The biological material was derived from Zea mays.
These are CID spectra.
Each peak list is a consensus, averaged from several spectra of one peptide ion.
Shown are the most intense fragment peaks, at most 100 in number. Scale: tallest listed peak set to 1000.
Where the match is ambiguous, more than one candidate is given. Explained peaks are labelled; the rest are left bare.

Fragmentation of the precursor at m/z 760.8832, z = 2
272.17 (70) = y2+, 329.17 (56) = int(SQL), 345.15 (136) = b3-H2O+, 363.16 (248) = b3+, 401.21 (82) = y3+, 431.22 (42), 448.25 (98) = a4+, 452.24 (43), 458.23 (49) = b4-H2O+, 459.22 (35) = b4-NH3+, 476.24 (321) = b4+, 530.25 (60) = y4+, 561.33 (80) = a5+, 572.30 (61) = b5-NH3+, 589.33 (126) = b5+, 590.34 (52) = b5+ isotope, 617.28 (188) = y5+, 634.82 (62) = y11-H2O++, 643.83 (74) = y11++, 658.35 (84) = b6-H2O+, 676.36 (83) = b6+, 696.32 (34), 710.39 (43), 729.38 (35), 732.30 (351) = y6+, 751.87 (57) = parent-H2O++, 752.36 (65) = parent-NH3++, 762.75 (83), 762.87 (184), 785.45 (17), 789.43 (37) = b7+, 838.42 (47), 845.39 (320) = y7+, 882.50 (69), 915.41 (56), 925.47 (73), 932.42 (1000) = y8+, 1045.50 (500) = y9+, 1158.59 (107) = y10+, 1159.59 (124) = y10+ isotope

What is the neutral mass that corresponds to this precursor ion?
1519.752 Da, obtained as 2 × (m/z − 1.00728).

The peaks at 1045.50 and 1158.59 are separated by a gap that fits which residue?
The observed gap, 113.09, agrees with the residue mass of leucine or isoleucine (L/I), 113.08.

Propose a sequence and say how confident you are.
FSQLLSLDSEEPR
Assignment confidence: 0.99
Competing matches: nothing close